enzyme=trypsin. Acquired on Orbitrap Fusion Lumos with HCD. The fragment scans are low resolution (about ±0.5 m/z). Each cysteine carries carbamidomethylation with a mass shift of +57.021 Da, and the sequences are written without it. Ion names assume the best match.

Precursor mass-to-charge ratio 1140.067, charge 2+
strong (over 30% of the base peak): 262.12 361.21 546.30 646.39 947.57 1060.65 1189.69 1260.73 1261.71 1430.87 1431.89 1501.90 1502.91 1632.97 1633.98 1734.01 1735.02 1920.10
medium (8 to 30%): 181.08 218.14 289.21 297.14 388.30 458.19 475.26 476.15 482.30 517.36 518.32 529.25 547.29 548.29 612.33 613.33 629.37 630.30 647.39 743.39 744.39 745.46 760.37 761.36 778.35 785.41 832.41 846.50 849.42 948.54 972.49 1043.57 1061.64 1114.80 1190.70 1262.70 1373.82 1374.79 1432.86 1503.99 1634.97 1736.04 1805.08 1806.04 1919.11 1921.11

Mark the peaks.
218.14 y2
289.21 y3
388.30 y4
517.36 y5
646.39 y6
745.46 y7
846.50 y8
947.57 y9
1060.65 y10
1189.69 y11
1260.73 y12
1373.82 y13
1430.87 y14
1501.90 y15
1632.97 y16
1734.01 y17
1805.08 y18
1919.11 y19
262.12 b2
361.21 b3
475.26 b4
546.30 b5
647.39 b6
778.35 b7
849.42 b8
1043.57 y10-NH3
458.19 b4-NH3
529.25 b5-NH3
630.30 b6-NH3
760.37 b7-H2O
832.41 b8-NH3
629.37 b6-H2O or y6-NH3
476.15 b4 M+1
547.29 b5 M+1
948.54 y9 M+1
1061.64 y10 M+1
1190.70 y11 M+1
1261.71 y12 M+1
1374.79 y13 M+1
1431.89 y14 M+1
1502.91 y15 M+1
1633.98 y16 M+1
1735.02 y17 M+1
1806.04 y18 M+1
1920.10 y19 M+1

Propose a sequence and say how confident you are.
{"NM[Oxidation]VNATMAGLAELTTVEEVAAK": "99%"}

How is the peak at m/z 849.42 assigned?
m/z 849.42, ion b8, the first 8 residues (NMVNATMA), charge 1+.